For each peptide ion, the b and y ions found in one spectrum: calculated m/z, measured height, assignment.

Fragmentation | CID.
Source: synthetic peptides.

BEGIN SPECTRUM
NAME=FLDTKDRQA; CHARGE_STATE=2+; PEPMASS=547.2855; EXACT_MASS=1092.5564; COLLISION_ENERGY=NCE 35
218.114 (40) (y2)
261.160 (290) (b2)
303.168 (20) (b5++)
309.172 (50) (y5++)
359.696 (480) (y6++)
374.215 (400) (y3)
376.187 (300) (b3)
417.209 (880) (y7++)
438.732 (110) (b7++)
473.751 (280) (y8++)
477.234 (160) (b4)
489.242 (740) (y4)
502.762 (640) (b8++)
605.329 (50) (b5)
617.337 (390) (y5)
718.384 (610) (y6)
720.356 (220) (b6)
833.411 (1000) (y7)
876.457 (110) (b7)
946.495 (20) (y8)
END SPECTRUM

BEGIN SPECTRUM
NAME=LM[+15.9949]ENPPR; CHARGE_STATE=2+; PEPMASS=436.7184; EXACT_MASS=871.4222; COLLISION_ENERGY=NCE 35
175.119 (20) (y1)
261.127 (300) (b2)
272.172 (50) (y2)
369.224 (610) (y3)
380.176 (230) (y6++)
390.169 (120) (b3)
483.267 (230) (y4)
504.212 (280) (b4)
601.265 (20) (b5)
612.310 (1000) (y5)
759.345 (50) (y6)
END SPECTRUM

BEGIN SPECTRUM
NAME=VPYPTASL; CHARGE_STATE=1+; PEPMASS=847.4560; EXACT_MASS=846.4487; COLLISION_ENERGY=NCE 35
290.171 (10) (y3)
360.192 (40) (b3)
391.219 (10) (y4)
457.245 (20) (b4)
488.271 (1000) (y5)
558.292 (50) (b5)
629.329 (280) (b6)
651.335 (370) (y6)
716.361 (90) (b7)
748.388 (250) (y7)
END SPECTRUM

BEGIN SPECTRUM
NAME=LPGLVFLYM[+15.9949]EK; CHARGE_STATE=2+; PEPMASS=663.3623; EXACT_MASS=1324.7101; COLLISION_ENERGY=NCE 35
211.144 (20) (b2)
268.166 (180) (b3)
276.155 (10) (y2)
381.250 (140) (b4)
423.191 (80) (y3)
423.707 (20) (y6++)
473.241 (10) (y7++)
480.318 (240) (b5)
586.254 (230) (y4)
606.820 (1000) (y10++)
627.386 (110) (b6)
699.338 (190) (y5)
740.471 (90) (b7)
846.407 (800) (y6)
903.534 (30) (b8)
945.475 (600) (y7)
1050.569 (30) (b9)
1058.559 (40) (y8)
1115.581 (270) (y9)
1179.612 (40) (b10)
1212.633 (40) (y10)
END SPECTRUM

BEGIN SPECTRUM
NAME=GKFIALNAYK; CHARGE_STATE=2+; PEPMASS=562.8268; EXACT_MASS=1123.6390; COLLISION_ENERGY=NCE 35
186.124 (170) (b2)
304.674 (20) (y5++)
310.176 (80) (y2)
315.702 (120) (b6++)
333.192 (170) (b3)
381.213 (30) (y3)
446.276 (190) (b4)
470.269 (20) (y8++)
489.774 (10) (b9++)
495.256 (110) (y4)
517.313 (90) (b5)
534.316 (80) (y9++)
608.340 (190) (y5)
630.397 (90) (b6)
679.377 (510) (y6)
744.440 (20) (b7)
792.461 (560) (y7)
815.477 (50) (b8)
939.530 (1000) (y8)
978.541 (80) (b9)
END SPECTRUM

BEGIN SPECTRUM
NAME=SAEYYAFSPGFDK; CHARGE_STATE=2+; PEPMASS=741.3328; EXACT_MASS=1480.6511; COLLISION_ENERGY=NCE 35
262.140 (30) (y2)
288.119 (80) (b3)
409.208 (30) (y3)
451.182 (110) (b4)
466.230 (30) (y4)
516.245 (20) (y9++)
563.282 (790) (y5)
597.777 (50) (y10++)
614.246 (230) (b5)
650.314 (1000) (y6)
662.298 (100) (y11++)
685.283 (370) (b6)
697.817 (40) (y12++)
797.383 (660) (y7)
832.351 (510) (b7)
868.420 (740) (y8)
919.383 (400) (b8)
1016.436 (20) (b9)
1031.483 (540) (y9)
1073.457 (30) (b10)
1194.547 (200) (y10)
1220.526 (90) (b11)
1323.589 (40) (y11)
1335.553 (40) (b12)
END SPECTRUM

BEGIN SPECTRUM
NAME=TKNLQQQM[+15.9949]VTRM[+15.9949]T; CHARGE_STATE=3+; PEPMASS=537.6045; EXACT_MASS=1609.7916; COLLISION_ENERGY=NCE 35
212.105 (48) (y3++)
230.150 (210) (b2)
267.101 (81) (y2)
293.171 (16) (b5++)
312.163 (32) (y5++)
344.193 (32) (b3)
357.201 (97) (b6++)
385.680 (129) (y6++)
421.230 (210) (b7++)
423.202 (210) (y3)
449.710 (339) (y7++)
457.277 (274) (b4)
494.748 (613) (b8++)
513.739 (807) (y8++)
524.250 (645) (y4)
544.282 (65) (b9++)
577.768 (452) (y9++)
585.336 (468) (b5)
594.806 (81) (b10++)
623.318 (823) (y5)
634.310 (81) (y10++)
672.856 (323) (b11++)
691.332 (1000) (y11++)
713.394 (210) (b6)
746.374 (468) (b12++)
755.379 (65) (y12++)
770.354 (323) (y6)
841.453 (129) (b7)
898.412 (48) (y7)
988.488 (16) (b8)
END SPECTRUM

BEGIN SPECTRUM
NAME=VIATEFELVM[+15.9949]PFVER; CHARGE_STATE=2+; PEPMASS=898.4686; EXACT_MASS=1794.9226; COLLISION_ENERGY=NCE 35
304.162 (40) (y2)
403.230 (30) (y3)
514.287 (20) (b5)
550.298 (20) (y4)
647.351 (1000) (y5)
661.356 (30) (b6)
756.874 (20) (y12++)
790.398 (120) (b7)
792.392 (30) (y13++)
794.387 (820) (y6)
903.482 (60) (b8)
1002.551 (350) (b9)
1006.539 (220) (y8)
1135.582 (150) (y9)
1149.586 (510) (b10)
1282.650 (160) (y10)
1393.707 (30) (b12)
1411.693 (30) (y11)
1492.776 (70) (b13)
1512.740 (20) (y12)
1583.777 (20) (y13)
1621.818 (20) (b14)
END SPECTRUM

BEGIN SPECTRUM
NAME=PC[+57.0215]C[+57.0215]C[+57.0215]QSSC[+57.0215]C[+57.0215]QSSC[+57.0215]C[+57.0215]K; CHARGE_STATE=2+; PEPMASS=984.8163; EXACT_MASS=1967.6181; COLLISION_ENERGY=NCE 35
307.143 (70) (y2)
418.121 (90) (b3)
467.174 (150) (y3)
545.183 (20) (y8++)
554.206 (230) (y4)
578.152 (100) (b4)
588.699 (30) (y9++)
641.238 (400) (y5)
696.244 (30) (y11++)
706.211 (340) (b5)
769.297 (200) (y6)
776.259 (40) (y12++)
793.243 (170) (b6)
856.275 (180) (y13++)
880.275 (90) (b7)
929.327 (380) (y7)
936.290 (180) (y14++)
1040.305 (90) (b8)
1089.358 (450) (y8)
1176.390 (680) (y9)
1200.336 (90) (b9)
1263.422 (1000) (y10)
1328.395 (250) (b10)
1391.481 (200) (y11)
1415.427 (130) (b11)
1502.458 (70) (b12)
1551.511 (260) (y12)
1662.489 (20) (b13)
1711.542 (370) (y13)
1822.520 (20) (b14)
1871.573 (30) (y14)
END SPECTRUM

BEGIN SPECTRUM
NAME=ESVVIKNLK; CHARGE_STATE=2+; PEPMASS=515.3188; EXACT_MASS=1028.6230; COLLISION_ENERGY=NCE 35
147.113 (30) (y1)
217.082 (110) (b2)
251.671 (80) (y4++)
260.197 (80) (y2)
308.213 (30) (y5++)
316.150 (170) (b3)
328.703 (20) (b6++)
357.747 (250) (y6++)
374.240 (250) (y3)
385.724 (60) (b7++)
407.281 (540) (y7++)
415.219 (220) (b4)
442.266 (70) (b8++)
450.797 (630) (y8++)
502.335 (820) (y4)
528.303 (70) (b5)
615.419 (1000) (y5)
656.398 (70) (b6)
714.487 (870) (y6)
770.441 (80) (b7)
813.556 (270) (y7)
883.525 (280) (b8)
900.588 (80) (y8)
END SPECTRUM